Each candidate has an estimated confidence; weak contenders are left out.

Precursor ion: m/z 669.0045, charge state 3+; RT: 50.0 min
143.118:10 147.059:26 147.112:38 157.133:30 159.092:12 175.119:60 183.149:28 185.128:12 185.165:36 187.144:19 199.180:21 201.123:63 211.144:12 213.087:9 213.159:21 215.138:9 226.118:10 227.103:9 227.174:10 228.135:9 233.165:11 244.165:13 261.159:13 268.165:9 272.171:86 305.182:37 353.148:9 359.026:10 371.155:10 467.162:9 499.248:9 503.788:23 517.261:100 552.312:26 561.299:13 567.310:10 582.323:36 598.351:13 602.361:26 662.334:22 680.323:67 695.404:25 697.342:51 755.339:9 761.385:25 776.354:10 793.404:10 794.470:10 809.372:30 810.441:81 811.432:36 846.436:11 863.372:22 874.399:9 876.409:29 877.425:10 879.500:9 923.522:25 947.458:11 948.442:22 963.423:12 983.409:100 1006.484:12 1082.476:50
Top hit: DIKPENLLVC[Propionamide]EYPDGTK
Posterior probability: 99%
Bond coverage: 10 of 16
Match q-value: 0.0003
Protein: Serine/threonine-protein kinase DCLK2 (DCLK2, Q8N568)
Precursor neutral mass: 2003.992 Da
Matched peaks: [(147.112, "y1"), (305.182, "y3"), (517.261, "y5"), (680.323, "y6"), (809.372, "y7"), (983.409, "y8"), (1082.476, "y9"), (697.342, "b6"), (810.441, "b7"), (923.522, "b8"), (793.404, "b13(2+)"), (499.248, "y5-18"), (201.123, "a2"), (185.165, "int(LV-28)"), (199.180, "int(LL-28)"), (213.087, "int(PD)"), (213.159, "int(LV)"), (227.103, "int(PE)"), (227.174, "int(LL)"), (228.135, "int(NL)"), (371.155, "int(PDGT)"), (467.162, "int(C[Propionamide]EY)"), (567.310, "int(PENLL)")]

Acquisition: The sample derives from Homo sapiens. Enzymatic digestion was performed using trypsin. The measurements used Q Exactive HF as the mass spectrometer and HCD for fragmentation.